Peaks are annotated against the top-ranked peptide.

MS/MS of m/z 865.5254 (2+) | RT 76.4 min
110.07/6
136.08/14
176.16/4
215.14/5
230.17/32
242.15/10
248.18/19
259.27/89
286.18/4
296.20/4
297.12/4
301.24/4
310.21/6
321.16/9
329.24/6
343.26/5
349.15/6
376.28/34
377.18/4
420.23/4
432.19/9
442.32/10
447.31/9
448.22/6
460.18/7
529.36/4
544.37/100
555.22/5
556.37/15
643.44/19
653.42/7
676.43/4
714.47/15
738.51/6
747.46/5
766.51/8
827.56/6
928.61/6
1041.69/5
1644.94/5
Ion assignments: {"376.28": "y1+ +K(tmt)", "447.31": "y2+ +A", "544.37": "y3+ +P", "643.44": "y4+ +V", "714.47": "y5+ +A", "827.56": "y6+ +I", "928.61": "y7+ +T", "1041.69": "y8+ +L", "242.15": "b2+ +LQ", "215.14": "internal LT", "286.18": "internal TIA", "349.15": "internal AGGY", "377.18": "internal GGYV", "136.08": "imm. Y", "230.17": "tag ion"}
Proposed sequence: LQAGGYVLTIAVPAK(tmt) (firm, 99%)
Modified residues: a TMT 6/10/11-plex tag on K15; Molecular formula: C78[13C]4H137N18[15N]O21; Theoretical neutral mass: 1729.0341 Da; Mass error: +1.2 ppm; Matched intensity: 52%; Cleavages seen: 9 of 14; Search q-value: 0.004; From protein: Putative sporulation-specific glycosylase YdhD (ydhD, O05495); Position in protein: 233-247; Taxon: Bacillus subtilis; Precursor neutral mass: 1729.036 Da; Order taken from the database: L1-Q2, A3-V7

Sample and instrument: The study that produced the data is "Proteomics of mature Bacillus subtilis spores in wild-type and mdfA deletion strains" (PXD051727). The origin of the sample is Bacillus subtilis PY79. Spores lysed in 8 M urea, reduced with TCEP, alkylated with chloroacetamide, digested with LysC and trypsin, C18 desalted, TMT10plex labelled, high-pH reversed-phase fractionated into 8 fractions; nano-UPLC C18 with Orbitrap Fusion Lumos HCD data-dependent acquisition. Recorded for this sample: strain: PY79; material: mature spores; extract: high pH reversed-phase peptide fraction; fraction: 5. For digestion, trypsin was used.